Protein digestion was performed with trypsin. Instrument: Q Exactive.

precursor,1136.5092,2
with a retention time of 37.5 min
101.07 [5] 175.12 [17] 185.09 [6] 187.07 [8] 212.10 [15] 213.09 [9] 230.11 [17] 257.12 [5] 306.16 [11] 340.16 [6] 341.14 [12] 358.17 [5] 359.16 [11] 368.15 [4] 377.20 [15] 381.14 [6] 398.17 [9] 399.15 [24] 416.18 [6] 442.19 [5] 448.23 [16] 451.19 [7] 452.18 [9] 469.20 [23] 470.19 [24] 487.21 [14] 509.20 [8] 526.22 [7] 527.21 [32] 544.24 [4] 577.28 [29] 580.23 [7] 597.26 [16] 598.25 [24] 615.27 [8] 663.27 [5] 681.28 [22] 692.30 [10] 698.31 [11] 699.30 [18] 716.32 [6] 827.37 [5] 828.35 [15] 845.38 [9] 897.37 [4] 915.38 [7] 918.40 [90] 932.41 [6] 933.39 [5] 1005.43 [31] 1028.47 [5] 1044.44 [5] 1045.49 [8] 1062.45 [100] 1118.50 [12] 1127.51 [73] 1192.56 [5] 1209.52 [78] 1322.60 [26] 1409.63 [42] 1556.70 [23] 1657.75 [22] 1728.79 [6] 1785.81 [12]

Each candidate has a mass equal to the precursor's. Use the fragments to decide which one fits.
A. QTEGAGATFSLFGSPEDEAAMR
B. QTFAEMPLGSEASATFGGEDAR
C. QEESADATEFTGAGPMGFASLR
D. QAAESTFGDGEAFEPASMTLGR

QTEGAGATFSLFGSPEDEAAMR, labeled A.

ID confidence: secure
Peak labels: y1 at 175.12, y2 at 306.16, y3 at 377.20, y4 at 448.23, y5 at 577.28, y6 at 692.30, y8 at 918.40, y9 at 1005.43, y10 at 1062.45, y11 at 1209.52, y12 at 1322.60, y13 at 1409.63, y14 at 1556.70, y15 at 1657.75, y16 at 1728.79, y17 at 1785.81, b2 at 230.11, b3 at 359.16, b4 at 416.18, b5 at 487.21, b6 at 544.24, b7 at 615.27, b8 at 716.32, y10-H2O at 1044.44, b2-H2O at 212.10, b2-NH3 at 213.09, b3-H2O at 341.14, b4-H2O at 398.17, b4-NH3 at 399.15, b5-H2O at 469.20, b5-NH3 at 470.19, b6-H2O at 526.22, b6-NH3 at 527.21, b7-H2O at 597.26, b7-NH3 at 598.25, b8-H2O at 698.31, b8-NH3 at 699.30, b9-H2O at 845.38, b10-H2O at 932.41, b10-NH3 at 933.39, b11-H2O at 1045.49, b12-H2O at 1192.56, a1 at 101.07, precursor-H2O^2 at 1127.51, SP internal at 185.09, EG internal at 187.07, GAGA internal at 257.12